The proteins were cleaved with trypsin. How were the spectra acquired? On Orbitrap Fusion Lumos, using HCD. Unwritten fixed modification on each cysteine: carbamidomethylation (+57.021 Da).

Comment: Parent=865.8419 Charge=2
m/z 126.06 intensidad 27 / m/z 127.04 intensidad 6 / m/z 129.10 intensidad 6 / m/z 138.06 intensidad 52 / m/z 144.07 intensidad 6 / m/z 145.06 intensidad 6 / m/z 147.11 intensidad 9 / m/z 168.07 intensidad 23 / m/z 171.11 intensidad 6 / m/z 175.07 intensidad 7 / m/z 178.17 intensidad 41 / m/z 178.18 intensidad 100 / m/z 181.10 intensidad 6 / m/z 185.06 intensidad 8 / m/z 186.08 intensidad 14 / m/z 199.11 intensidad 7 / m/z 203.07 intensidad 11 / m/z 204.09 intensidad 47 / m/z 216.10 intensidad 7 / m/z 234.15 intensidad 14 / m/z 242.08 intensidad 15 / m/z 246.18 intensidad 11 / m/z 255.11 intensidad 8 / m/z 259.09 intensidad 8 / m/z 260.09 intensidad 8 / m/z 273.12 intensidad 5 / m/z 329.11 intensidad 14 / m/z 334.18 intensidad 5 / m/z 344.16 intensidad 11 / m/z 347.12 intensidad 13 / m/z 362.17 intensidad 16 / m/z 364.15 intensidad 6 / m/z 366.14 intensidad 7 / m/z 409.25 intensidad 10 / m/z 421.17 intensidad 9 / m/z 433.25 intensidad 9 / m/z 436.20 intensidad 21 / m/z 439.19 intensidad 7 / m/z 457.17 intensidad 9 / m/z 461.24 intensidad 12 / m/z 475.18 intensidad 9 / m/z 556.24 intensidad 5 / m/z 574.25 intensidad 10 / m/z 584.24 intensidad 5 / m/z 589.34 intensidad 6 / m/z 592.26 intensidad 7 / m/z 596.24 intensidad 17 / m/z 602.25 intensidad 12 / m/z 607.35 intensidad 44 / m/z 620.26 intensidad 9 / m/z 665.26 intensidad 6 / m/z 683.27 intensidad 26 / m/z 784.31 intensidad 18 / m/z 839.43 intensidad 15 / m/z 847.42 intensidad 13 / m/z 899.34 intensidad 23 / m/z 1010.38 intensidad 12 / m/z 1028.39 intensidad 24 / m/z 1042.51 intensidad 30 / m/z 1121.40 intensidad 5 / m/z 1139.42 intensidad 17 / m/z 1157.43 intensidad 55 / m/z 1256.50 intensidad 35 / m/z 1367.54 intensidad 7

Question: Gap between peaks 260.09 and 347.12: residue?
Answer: Observed 87.03, residue mass 87.03, matched to serine (S).

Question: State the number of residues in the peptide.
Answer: A total of 16 residues.

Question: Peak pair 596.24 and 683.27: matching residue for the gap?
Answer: The step is 87.03; serine (S) has residue mass 87.03 and matches it.

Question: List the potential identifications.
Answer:
- DSGSQVEEDTSCSDSK	0.99

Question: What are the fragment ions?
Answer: 129.10 = y1-H2O, 147.11 = y1, 175.07 = a2, 185.06 = b2-H2O, 203.07 = b2, 234.15 = y2, 242.08 = b3-H2O, 255.11 = int(GSQ-H2O), 260.09 = b3, 273.12 = int(GSQ), 329.11 = b4-H2O, 347.12 = b4, 436.20 = y4, 457.17 = b5-H2O, 475.18 = b5, 556.24 = b6-H2O, 574.25 = b6, 596.24 = y5, 665.26 = y6-H2O, 683.27 = y6, 784.31 = y7, 899.34 = y8, 1010.38 = y9-H2O, 1028.39 = y9, 1139.42 = y10-H2O, 1157.43 = y10, 1256.50 = y11, 1367.54 = y12-NH3

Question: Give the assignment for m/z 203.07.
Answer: At m/z 203.07: b2, corresponding to the first 2 residues (DS), charge 1+.

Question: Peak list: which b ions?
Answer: b2, b3, b4, b5 and b6.

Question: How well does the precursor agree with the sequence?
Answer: With a calculated m/z of 865.8365, the error comes to +6.2 ppm.

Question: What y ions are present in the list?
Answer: y1, y2, y4, y5, y6, y7, y8, y9, y10 and y11.